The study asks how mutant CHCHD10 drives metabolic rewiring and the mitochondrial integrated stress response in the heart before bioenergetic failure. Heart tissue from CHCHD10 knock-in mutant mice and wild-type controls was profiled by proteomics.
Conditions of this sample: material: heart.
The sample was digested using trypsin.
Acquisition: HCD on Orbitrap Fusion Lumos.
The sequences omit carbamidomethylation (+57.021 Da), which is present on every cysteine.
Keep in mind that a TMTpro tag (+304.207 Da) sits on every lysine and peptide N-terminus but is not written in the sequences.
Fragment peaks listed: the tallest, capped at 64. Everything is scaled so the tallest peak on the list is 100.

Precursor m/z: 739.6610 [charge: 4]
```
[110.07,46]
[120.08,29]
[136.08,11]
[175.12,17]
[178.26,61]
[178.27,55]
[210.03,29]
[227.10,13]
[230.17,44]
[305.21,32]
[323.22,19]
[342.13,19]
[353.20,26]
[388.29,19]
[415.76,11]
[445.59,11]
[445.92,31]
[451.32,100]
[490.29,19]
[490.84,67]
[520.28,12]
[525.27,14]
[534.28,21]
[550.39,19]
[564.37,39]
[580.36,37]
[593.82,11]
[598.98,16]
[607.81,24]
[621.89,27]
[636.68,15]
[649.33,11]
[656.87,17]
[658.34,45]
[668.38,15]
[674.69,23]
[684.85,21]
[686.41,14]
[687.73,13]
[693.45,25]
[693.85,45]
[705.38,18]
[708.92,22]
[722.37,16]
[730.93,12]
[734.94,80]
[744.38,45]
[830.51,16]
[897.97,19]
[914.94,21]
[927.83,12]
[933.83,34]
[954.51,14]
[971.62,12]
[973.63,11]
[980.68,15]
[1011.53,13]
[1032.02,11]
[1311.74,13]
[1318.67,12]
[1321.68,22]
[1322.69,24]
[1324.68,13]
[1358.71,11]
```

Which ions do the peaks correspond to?
451.32: y1 +K, 980.68: y3 +PK, 490.84: y3^2+, 564.37: y4^2+ +F, 621.89: y5^2+ +D, 686.41: y6^2+ +E, 734.94: y7^2+ +P, 490.29: y7^3+, 705.38: b3 +RED, 353.20: b3^2+, 534.28: b7^2+, 607.81: b8^2+ +F, 658.34: b9^2+ +T, 693.85: b10^2+ +A, 744.38: b11^2+ +T, 914.94: b14^2+ +PED, 525.27: b7-H2O^2+, 649.33: b9-H2O^2+, 684.85: b10-H2O^2+, 227.10: int PE, 342.13: int PED, 120.08: Imm-F, 305.21: cleaved tag

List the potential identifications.
* REDGGFTFTATPEDFPKK [0.99]

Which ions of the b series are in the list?
b3, b7, b8, b9, b10, b11 and b14.

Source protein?
Transducin beta-like protein 2 (Tbl2, Q9R099), residues 165 to 182.

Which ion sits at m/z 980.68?
m/z 980.68 = y3; the last 3 residues (PKK), charge 1+.

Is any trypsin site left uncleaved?
Cleavage was missed after R1 and K17, for a total of 2.